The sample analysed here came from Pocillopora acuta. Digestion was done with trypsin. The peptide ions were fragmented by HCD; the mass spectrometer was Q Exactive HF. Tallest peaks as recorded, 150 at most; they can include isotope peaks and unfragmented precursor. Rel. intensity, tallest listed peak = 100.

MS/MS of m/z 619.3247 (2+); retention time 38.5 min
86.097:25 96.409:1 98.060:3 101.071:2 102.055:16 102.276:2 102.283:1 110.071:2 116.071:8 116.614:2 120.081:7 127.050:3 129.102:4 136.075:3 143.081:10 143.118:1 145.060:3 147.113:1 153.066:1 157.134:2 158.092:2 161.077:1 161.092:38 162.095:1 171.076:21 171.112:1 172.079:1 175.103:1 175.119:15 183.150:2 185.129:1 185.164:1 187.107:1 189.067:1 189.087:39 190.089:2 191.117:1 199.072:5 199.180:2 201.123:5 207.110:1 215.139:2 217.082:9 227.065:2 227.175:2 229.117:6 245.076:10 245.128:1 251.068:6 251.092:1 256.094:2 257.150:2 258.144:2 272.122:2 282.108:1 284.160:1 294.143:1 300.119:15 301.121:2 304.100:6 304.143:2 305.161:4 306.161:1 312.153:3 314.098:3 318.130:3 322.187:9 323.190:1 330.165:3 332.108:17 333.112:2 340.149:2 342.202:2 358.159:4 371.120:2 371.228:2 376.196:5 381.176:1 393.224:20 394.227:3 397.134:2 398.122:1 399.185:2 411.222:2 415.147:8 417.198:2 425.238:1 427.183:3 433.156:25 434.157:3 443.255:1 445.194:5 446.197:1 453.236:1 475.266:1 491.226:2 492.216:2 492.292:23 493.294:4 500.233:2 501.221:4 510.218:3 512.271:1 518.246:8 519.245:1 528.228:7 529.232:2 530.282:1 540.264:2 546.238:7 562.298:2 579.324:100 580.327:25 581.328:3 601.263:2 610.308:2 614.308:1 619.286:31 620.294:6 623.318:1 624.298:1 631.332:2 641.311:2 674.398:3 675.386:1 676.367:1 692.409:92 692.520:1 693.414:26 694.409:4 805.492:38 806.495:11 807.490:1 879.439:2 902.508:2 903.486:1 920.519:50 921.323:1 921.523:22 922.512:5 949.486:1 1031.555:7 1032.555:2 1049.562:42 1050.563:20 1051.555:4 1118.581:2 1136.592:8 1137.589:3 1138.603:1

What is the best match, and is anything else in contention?
TSEDLLSVAFR 99%

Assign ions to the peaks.
y5 at 579.324; y6 at 692.409; y8 at 920.519; y9 at 1049.562; b2 at 189.087; y7 at 805.492; a2 at 161.092; y6 13C at 693.414; b4 at 433.156; y5 13C at 580.327; imm. L/I at 86.097; y4 at 492.292; y8 13C at 921.523; b2-H2O at 171.076; y3 at 393.224; y9 13C at 1050.563; SED internal at 332.108; imm. E at 102.055; y1 at 175.119; b3-H2O at 300.119; y7 13C at 806.495; ED internal at 245.076; SE internal at 217.082; y2 at 322.187; b4-H2O at 415.147; y10 at 1136.592; a5 at 518.246; b5 at 546.238; b5-H2O at 528.228; imm. F at 120.081; y9-H2O at 1031.555; DL internal at 229.117; SE-H2O internal at 199.072; LS internal at 201.123; y3-NH3 at 376.196; SEDL internal at 445.194; EDL internal at 358.159; y2-NH3 at 305.161; y4 13C at 493.294; y10 13C at 1137.589; b3 at 318.130; y6-H2O at 674.398; b4 13C at 434.157; y5 13C2 at 581.328; y3 13C at 394.227; SED-H2O internal at 314.098; b6-H2O at 641.311; DLL internal at 342.202; LL-CO internal at 199.180; y9-H2O 13C at 1032.555; SED internal 13C at 333.112; LL internal at 227.175; ED-H2O internal at 227.065; b5-H2O 13C at 529.232; EDL-H2O internal at 340.149; y5-NH3 at 562.298; b3-H2O 13C at 301.121; y1-NH3 at 158.092; LSVA internal at 371.228; y8-H2O at 902.508; b2 13C at 190.089; y10-H2O at 1118.581; SVA internal at 258.144; VA internal at 171.112; y6-NH3 at 675.386; a5 13C at 519.245; y2-NH3 13C at 306.161; b2-H2O 13C at 172.079; y2 13C at 323.190; SEDL internal 13C at 446.197; y8-NH3 at 903.486; y4-NH3 at 475.266; VA-CO internal at 143.118; a2 13C at 162.095; SV internal at 187.107

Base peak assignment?
Identity of m/z 579.324: y5 - the last 5 residues (SVAFR), charge 1+.

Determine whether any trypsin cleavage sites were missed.
It has none.